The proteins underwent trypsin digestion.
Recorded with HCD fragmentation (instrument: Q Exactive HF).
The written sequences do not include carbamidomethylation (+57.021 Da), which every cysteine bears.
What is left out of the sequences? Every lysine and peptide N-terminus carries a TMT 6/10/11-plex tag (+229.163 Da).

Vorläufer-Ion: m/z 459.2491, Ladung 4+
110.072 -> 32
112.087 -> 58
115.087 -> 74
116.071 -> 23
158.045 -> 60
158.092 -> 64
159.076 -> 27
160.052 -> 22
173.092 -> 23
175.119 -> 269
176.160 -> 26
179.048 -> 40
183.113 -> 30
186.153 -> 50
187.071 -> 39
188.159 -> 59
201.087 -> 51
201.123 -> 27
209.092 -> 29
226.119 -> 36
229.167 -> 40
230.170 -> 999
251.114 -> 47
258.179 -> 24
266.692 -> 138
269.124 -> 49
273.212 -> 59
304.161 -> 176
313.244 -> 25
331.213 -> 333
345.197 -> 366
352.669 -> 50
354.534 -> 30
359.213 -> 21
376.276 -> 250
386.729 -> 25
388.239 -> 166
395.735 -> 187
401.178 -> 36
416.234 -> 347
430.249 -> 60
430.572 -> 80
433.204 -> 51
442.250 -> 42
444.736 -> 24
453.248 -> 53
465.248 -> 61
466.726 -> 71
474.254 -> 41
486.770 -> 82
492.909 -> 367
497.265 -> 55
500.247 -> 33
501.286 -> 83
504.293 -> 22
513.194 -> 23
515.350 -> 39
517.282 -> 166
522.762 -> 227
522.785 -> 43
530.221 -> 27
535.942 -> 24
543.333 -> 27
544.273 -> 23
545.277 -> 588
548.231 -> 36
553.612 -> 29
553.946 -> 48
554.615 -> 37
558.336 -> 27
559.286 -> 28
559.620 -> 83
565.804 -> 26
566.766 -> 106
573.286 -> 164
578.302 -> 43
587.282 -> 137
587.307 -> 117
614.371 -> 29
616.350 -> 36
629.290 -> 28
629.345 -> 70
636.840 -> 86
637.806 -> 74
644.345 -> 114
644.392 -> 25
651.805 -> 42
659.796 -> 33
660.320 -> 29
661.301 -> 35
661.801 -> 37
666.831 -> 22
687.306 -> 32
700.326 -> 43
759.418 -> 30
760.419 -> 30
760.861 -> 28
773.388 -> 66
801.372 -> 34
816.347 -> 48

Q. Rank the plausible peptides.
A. DAEVERDEERK (confidence 99%)

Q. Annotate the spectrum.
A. 230.170 cleaved tag, 545.277 b3, 345.197 b1, 416.234 b2, 331.213 y3²⁺, 376.276 y1, 522.762 b7²⁺, 395.735 y4²⁺, 388.239 a2, 517.282 a3, 266.692 y2²⁺, 587.282 b8²⁺, 587.307 y7-NH3²⁺, 644.345 b4, 636.840 y8-NH3²⁺, 430.572 y8³⁺, 773.388 b5, 465.248 b6²⁺, 112.087 immonium R-NH3, 497.265 y10³⁺, 453.248 y5²⁺, 201.087 internal-AE, 522.785 y6-NH3²⁺, 651.805 b9²⁺, 515.350 y2-NH3, 401.178 internal-ERD, 616.350 a4, 500.247 internal-VERD, 354.534 y6³⁺, 530.221 internal-ERDE, 386.729 y4-H2O²⁺, 644.392 y3-NH3, 258.179 y2-NH3²⁺, 444.736 y5-NH3²⁺, 173.092 internal-AE-CO